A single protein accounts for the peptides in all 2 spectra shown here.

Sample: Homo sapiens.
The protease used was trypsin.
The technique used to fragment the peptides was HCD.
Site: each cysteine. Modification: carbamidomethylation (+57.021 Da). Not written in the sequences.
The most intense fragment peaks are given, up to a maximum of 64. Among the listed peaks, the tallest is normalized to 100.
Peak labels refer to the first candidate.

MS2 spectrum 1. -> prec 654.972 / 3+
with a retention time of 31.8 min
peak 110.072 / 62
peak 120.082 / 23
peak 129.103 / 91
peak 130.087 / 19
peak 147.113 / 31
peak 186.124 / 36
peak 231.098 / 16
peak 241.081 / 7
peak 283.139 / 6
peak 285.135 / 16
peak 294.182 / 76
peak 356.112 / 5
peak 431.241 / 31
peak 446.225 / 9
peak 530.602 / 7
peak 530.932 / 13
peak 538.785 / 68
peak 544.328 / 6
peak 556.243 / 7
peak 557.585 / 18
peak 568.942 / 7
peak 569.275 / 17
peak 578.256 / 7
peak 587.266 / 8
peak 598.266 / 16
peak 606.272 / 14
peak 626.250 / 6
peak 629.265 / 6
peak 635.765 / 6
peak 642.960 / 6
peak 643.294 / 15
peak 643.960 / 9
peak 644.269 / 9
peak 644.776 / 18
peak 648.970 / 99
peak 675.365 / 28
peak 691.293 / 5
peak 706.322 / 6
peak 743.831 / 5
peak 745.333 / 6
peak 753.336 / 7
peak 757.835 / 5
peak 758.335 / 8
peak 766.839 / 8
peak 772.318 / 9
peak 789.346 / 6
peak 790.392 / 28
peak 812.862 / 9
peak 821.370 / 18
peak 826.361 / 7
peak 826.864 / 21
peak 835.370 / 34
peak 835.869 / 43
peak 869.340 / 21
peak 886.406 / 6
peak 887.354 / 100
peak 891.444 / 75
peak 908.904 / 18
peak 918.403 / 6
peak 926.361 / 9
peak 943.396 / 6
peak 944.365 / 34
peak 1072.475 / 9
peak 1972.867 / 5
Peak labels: 887.354 is b(7), 648.970 is p-H2O 3+, 129.103 is y(1)-H2O, 294.182 is y(2), 891.444 is y(7), 538.785 is y(9) 2+, 110.072 is immonium H, 835.869 is b(14) 2+ isotope, 186.124 is int. GK, 944.365 is b(8), 835.370 is b(14) 2+, 147.113 is y(1), 431.241 is y(3), 790.392 is y(6), 675.365 is y(5), 120.082 is immonium F, 826.864 is b(14)-NH3 2+, 869.340 is b(7)-H2O, 130.087 is y(1)-NH3, 644.776 is b(11) 2+, 908.904 is b(15) 2+, 285.135 is int. HF, 231.098 is a(2), 530.932 is y(13) 3+ isotope, 446.225 is y(7) 2+, 1072.475 is b(9), 644.269 is b(5), 772.318 is b(6), 926.361 is b(8)-H2O, 587.266 is b(10) 2+, 758.335 is b(13)-NH3 2+, 766.839 is b(13) 2+, 826.361 is b(14)-H2O 2+, 568.942 is y(14) 3+, 578.256 is b(10)-H2O 2+, 530.602 is y(13) 3+, 241.081 is b(2)-H2O, 626.250 is b(5)-H2O, 635.765 is b(11)-H2O 2+, 544.328 is y(4), 356.112 is b(3)-H2O, 757.835 is b(13)-H2O 2+
Suggested sequence: EEDRNQDGKTDMLHFK 99%

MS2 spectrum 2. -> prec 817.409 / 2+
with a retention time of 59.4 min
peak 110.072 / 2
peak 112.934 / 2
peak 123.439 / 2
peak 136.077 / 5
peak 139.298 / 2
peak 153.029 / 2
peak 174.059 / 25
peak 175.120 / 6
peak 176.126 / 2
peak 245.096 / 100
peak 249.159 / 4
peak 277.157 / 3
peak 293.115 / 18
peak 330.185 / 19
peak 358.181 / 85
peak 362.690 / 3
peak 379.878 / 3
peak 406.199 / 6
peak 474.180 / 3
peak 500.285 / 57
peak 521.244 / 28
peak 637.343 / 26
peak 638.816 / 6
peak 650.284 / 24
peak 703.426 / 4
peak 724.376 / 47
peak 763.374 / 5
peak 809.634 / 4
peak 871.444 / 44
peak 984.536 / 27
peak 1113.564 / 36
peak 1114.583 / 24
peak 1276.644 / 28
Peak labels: 245.096 is b(2), 358.181 is b(3), 500.285 is y(4), 724.376 is y(6), 871.444 is y(7), 1113.564 is y(9), 1276.644 is y(10), 521.244 is b(4), 984.536 is y(8), 637.343 is y(5), 174.059 is b(1), 650.284 is b(5), 330.185 is a(3), 293.115 is int. YE, 175.120 is y(1), 406.199 is int. LYE, 638.816 is y(10) 2+, 763.374 is b(6), 136.077 is immonium Y, 249.159 is int. LY-CO, 277.157 is int. LY, 362.690 is y(6) 2+, 110.072 is immonium H
Suggested sequence: [+42.0106]-MALYELFSHPVER 99%

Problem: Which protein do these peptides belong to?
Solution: Transmembrane protein 231 (TMEM231, Q9H6L2).

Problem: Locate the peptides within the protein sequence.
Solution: MALYELFSHPVER (1-13), EEDRNQDGKTDMLHFK (106-121).

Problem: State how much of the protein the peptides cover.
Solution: Sequence coverage is 9% (29 of 316 residues).